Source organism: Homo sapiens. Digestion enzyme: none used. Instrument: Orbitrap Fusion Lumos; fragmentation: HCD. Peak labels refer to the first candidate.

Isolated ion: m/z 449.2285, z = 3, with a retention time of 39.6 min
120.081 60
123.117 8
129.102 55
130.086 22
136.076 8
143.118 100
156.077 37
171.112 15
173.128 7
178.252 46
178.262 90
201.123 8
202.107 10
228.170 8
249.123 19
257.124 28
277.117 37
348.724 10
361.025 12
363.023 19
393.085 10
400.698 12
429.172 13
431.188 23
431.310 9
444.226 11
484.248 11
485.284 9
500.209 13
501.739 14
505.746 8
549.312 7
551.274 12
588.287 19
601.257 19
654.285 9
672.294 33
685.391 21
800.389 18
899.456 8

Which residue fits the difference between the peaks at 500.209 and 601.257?
Here the gap is 101.048, a match for threonine (T) with its residue mass of 101.048.

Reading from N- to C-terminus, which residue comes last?
Histidine [H].

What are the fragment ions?
156.077 is y1; 257.124 is y2; 429.172 is y4; 500.209 is y5; 601.257 is y6; 672.294 is y7; 800.389 is y8; 400.698 is y8++; 899.456 is y9; 588.287 is y11++; 171.112 is b2; 654.285 is y7-H2O; 505.746 is y10-H2O++; 143.118 is a2; 228.170 is int. VK; 249.123 is int. FE-CO; 277.117 is int. FE; 120.081 is immonium F

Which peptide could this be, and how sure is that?
GIFEVKATAGDTH (almost certain)

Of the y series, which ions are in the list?
y1, y2, y4, y5, y6, y7, y8, y9 and y11.